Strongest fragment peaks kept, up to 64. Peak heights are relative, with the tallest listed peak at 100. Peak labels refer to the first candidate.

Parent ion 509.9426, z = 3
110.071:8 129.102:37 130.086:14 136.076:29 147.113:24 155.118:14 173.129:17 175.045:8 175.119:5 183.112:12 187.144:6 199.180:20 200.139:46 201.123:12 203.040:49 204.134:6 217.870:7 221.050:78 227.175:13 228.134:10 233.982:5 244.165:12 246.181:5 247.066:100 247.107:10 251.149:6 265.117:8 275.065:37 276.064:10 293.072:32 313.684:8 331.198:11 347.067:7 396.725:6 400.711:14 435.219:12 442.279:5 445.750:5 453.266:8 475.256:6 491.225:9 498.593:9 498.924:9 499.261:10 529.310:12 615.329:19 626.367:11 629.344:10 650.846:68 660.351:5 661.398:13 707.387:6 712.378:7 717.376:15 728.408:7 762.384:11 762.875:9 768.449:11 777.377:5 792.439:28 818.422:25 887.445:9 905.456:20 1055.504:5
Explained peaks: y1 at 147.113, y2 at 246.181, y8 at 887.445, y11^2 at 615.329, y12^2 at 650.846, y13^2 at 707.387, b2 at 228.134, y1-H2O at 129.102, y1-NH3 at 130.086, y8-H2O^2 at 435.219, a2 at 200.139
Suggested sequence: NLASRVPGQEETVK [0.90]
Calculated monoisotopic mass: 1526.8053 Da
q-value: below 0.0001
Stretches of unproven order: S4-V6, P7-T12
Apparently also in the isolation window: LSTGSELSPK, charge 2, m/z 509.77; its peaks: b2 at 201.123, y2 at 244.165, y3 at 331.198, y6 at 660.351, y7 at 717.376, y8 at 818.422, y9 at 905.456

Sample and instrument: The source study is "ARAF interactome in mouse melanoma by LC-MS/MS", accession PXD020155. Source organism: Mus musculus. The proteins had been digested by trypsin. Mass spectrometer Q Exactive HF-X, fragmentation HCD.